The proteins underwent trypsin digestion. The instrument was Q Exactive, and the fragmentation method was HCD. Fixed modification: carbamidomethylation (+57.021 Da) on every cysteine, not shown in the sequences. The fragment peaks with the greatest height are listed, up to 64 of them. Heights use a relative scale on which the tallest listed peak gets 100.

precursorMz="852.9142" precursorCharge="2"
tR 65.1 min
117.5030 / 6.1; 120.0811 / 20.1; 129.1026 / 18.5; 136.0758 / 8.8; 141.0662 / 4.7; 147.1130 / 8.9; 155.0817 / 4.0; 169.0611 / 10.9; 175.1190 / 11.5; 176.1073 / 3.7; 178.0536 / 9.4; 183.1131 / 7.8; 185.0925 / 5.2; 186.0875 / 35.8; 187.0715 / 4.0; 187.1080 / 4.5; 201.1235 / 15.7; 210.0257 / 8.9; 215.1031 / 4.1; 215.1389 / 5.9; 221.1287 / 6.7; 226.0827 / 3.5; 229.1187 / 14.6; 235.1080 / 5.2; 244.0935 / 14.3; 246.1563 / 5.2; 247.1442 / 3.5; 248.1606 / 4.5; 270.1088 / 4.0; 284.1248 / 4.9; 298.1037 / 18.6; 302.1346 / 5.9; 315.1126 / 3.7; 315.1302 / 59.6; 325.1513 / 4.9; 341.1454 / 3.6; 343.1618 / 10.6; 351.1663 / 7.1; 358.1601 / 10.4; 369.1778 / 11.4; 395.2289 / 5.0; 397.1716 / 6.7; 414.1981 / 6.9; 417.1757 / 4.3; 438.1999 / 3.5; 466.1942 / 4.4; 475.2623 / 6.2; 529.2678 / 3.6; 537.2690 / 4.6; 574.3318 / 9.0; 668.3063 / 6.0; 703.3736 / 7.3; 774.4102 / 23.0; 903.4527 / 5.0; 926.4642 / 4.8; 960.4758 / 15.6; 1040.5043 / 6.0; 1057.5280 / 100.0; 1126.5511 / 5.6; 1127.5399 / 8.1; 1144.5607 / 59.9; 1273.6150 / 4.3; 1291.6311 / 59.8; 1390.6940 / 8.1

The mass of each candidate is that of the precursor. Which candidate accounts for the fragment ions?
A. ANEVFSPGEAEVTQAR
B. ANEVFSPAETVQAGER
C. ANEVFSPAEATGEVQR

(A)

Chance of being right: 99%
Marked peaks: y10 = 1057.5280, y11 = 1144.5607, y12 = 1291.6311, b3 = 315.1302, b2 = 186.0875, y7 = 774.4102, immonium F = 120.0811, b3-NH3 = 298.1037, VT internal = 201.1235, y9 = 960.4758, EV internal = 229.1187, NE internal = 244.0935, y1 = 175.1190, b2-NH3 = 169.0611, NEV internal = 343.1618, y5 = 574.3318, y11-NH3 = 1127.5399, y13 = 1390.6940, VT-H2O internal = 183.1131, y6 = 703.3736, b4 = 414.1981, b4-NH3 = 397.1716, y4 = 475.2623, y10-NH3 = 1040.5043, y11-H2O = 1126.5511, y2 = 246.1563, FS internal = 235.1080, SP internal = 185.0925, y8 = 903.4527, PGE internal = 284.1248, NEV-H2O internal = 325.1513, y12-H2O = 1273.6150, GE internal = 187.0715, PG internal = 155.0817, y10^2 = 529.2678, NE-H2O internal = 226.0827, VF internal = 247.1442